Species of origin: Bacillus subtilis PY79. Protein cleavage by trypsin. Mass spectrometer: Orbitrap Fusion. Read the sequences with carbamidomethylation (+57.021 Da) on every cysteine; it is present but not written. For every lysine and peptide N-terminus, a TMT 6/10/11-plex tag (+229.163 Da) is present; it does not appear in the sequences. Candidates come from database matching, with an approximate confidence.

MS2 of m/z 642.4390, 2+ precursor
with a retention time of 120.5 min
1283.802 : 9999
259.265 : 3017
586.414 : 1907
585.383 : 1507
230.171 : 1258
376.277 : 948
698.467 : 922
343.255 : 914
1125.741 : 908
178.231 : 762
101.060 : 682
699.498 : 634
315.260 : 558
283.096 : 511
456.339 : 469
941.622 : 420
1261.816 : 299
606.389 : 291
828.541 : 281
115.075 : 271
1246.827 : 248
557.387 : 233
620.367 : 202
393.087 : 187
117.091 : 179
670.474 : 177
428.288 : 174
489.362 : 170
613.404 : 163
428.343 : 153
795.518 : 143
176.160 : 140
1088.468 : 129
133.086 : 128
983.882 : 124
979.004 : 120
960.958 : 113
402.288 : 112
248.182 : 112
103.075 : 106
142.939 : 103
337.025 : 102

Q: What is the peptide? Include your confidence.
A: IIELPIK
ID confidence: very strong, 99%

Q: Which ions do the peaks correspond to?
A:
586.414 y3
585.383 b3
230.171 tag ion
376.277 y1
698.467 b4
343.255 b1
699.498 y4
315.260 a1
456.339 b2
941.622 y6
828.541 y5
557.387 a3
670.474 a4
489.362 y2
428.343 a2
795.518 b5

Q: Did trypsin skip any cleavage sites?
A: There are none.

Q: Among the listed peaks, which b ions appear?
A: b1, b2, b3, b4 and b5.

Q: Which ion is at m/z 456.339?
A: m/z 456.339 is identified as b2, representing the first 2 residues (II), charge 1+.

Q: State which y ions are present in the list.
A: y1, y2, y3, y4, y5 and y6.